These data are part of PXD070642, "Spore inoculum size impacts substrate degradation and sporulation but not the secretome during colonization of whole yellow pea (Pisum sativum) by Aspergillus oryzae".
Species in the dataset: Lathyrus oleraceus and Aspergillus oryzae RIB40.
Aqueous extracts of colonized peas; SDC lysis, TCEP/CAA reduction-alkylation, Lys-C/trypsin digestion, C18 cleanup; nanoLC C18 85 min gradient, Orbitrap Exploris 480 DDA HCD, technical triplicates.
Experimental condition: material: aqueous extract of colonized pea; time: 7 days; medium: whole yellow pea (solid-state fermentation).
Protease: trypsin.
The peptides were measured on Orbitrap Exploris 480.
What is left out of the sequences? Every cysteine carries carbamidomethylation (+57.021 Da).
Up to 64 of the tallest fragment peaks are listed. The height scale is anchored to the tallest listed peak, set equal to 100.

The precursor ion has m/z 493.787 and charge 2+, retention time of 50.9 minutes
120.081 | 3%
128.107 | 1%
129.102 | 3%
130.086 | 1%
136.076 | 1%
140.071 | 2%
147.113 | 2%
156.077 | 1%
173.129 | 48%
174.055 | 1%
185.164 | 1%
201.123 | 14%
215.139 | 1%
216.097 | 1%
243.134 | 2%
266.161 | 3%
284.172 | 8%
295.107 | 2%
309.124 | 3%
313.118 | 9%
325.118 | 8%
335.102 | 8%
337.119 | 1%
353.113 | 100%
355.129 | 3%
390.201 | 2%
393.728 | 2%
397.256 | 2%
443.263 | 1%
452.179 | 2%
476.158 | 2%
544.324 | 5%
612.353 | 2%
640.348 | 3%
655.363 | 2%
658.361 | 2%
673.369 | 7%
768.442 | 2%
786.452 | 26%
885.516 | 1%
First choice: TVLEFLHK
Probability: 0.99
Modifications: none | Molecular formula: C47H75N11O12 | Theoretical neutral mass: 985.5597 Da | Backbone bonds with an ion: 7 of 7 | Source protein: DNA, SC009 (AO090009000495, Q2UU20) | Position in protein: 242-249 | Taxon: Aspergillus oryzae
Assigned peaks:
imm F	120.08
y1-H2O	129.10
y1-NH3	130.09
y1	147.11
a2	173.13
b2	201.12
LE-CO internal	215.14
LE internal	243.13
y2-H2O	266.16
y2	284.17
LEF internal	390.20
y6^2	393.73
y3	397.26
y7^2	443.26
y4	544.32
y5-H2O	655.36
y5	673.37
y6-H2O	768.44
y6	786.45
y7	885.52